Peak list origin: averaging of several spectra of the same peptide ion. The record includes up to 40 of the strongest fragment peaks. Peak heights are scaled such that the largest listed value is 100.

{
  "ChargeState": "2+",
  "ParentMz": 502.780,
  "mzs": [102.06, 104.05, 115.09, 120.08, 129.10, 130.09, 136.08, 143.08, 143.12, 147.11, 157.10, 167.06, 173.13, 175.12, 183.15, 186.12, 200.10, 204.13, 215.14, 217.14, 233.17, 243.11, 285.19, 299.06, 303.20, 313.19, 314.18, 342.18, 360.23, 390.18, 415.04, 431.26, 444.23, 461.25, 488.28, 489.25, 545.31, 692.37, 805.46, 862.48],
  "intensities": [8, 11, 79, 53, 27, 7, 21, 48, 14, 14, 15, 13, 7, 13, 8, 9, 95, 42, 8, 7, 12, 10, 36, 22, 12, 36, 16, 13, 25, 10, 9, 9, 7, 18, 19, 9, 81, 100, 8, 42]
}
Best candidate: [+43.0058]-VGLFGGAGVGK, probability 99%
Modifications: carbamylation on the N-terminus | Matched intensity: 77% | Backbone bonds with an ion: 10 of 10 | Protein match: ATP synthase subunit beta (atpD, P0ABB4) | Location: 146-156 | Taxon: Escherichia coli
Ion assignments:
147.11	y1
204.13	y2
303.20	y3
360.23	y4
431.26	y5
488.28	y6
545.31	y7
692.37	y8
805.46	y9
862.48	y10
143.08	b1
200.10	b2
313.19	b3
129.10	y1-H2O
130.09	y1-NH3
186.12	y2-H2O
115.09	a1
285.19	a3
157.10	internal GV
243.11	internal GGAG
120.08	F immonium

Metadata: The sample material stems from Escherichia coli. Fragmentation was done with HCD.